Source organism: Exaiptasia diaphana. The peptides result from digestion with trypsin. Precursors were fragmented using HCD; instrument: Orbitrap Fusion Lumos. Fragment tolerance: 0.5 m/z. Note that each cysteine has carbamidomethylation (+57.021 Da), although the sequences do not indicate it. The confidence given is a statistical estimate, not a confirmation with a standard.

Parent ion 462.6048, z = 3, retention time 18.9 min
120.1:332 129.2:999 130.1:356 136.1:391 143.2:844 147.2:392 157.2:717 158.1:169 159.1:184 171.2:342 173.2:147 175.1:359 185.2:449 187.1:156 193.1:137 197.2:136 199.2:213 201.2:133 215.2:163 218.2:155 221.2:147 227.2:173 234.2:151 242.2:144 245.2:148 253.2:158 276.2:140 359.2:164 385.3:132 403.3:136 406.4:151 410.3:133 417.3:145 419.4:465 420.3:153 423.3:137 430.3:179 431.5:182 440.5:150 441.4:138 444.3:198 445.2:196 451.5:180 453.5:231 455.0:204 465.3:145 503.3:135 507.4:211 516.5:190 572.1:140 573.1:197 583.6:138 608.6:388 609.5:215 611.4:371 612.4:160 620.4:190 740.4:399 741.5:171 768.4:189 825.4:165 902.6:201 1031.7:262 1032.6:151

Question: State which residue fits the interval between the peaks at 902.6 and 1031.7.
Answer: They sit 129.1 apart, and that matches glutamate (E) (residue mass 129.0).

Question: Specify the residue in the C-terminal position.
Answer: K, that is, lysine.

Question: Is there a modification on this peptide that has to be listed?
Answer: No, there is none to report.

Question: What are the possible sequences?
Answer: AVALEDADVVKKK
Confidence: very high
Not ruled out: none in contention

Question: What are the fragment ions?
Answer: 147.2 y(1) | 403.3 y(3) | 359.2 y(6)++ | 902.6 y(8) | 1031.7 y(9) | 516.5 y(9)++ | 573.1 y(10)++ | 608.6 y(11)++ | 171.2 b(2) | 242.2 b(3) | 620.4 b(12)++ | 129.2 y(1)-H2O | 583.6 y(5)-H2O | 611.4 b(12)-H2O++ | 143.2 a(2) | 1032.6 y(9) isotope

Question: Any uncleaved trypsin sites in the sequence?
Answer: Missed cleavage count: 2; located after K11 and K12.